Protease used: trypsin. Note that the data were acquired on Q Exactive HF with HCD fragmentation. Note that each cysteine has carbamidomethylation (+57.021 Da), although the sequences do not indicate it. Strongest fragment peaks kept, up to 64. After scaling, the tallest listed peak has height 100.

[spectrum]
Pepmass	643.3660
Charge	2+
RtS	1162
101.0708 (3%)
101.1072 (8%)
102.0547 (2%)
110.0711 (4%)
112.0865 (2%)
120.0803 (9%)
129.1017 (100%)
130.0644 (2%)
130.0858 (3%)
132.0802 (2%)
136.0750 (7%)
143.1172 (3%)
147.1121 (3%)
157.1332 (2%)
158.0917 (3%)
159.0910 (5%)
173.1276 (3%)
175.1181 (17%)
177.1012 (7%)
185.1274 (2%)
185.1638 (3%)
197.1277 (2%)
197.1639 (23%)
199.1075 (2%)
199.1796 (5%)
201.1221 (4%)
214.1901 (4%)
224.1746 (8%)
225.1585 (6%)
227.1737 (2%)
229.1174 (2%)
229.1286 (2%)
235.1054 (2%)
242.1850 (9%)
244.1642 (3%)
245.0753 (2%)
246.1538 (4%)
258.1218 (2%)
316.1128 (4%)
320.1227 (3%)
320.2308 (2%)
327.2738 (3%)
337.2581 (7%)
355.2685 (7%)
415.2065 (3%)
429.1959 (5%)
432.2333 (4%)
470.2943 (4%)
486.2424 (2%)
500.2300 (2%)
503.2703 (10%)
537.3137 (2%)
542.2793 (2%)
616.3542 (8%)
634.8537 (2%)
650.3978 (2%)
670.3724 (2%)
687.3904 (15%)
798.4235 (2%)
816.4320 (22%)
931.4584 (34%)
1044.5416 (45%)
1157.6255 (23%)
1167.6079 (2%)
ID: KLIDEAIAWAR (99%)
Formula: C59H96N16O16
Precursor error: -1.2 ppm
Matched intensity: 60%
Observed mass: 1284.717 Da
Identified fragments:
175.1181: y1
246.1538: y2
432.2333: y3
503.2703: y4
616.3542: y5
687.3904: y6
816.4320: y7
931.4584: y8
1044.5416: y9
1157.6255: y10
242.1850: b2
355.2685: b3
470.2943: b4
670.3724: b6
158.0917: y1-NH3
229.1286: y2-NH3
415.2065: y3-NH3
486.2424: y4-NH3
798.4235: y7-H2O
224.1746: b2-H2O
225.1585: b2-NH3
337.2581: b3-H2O
101.1072: a1
214.1901: a2
327.2738: a3
634.8537: precursor-NH3^2
157.1332: internal AI-CO
185.1274: internal AI
199.1796: internal LI-CO
201.1221: internal ID-CO
227.1737: internal LI
229.1174: internal ID
245.0753: internal DE
258.1218: internal AW
316.1128: internal DEA
429.1959: internal IDEA
102.0547: Imm-E
112.0865: Imm-R-NH3
159.0910: Imm-W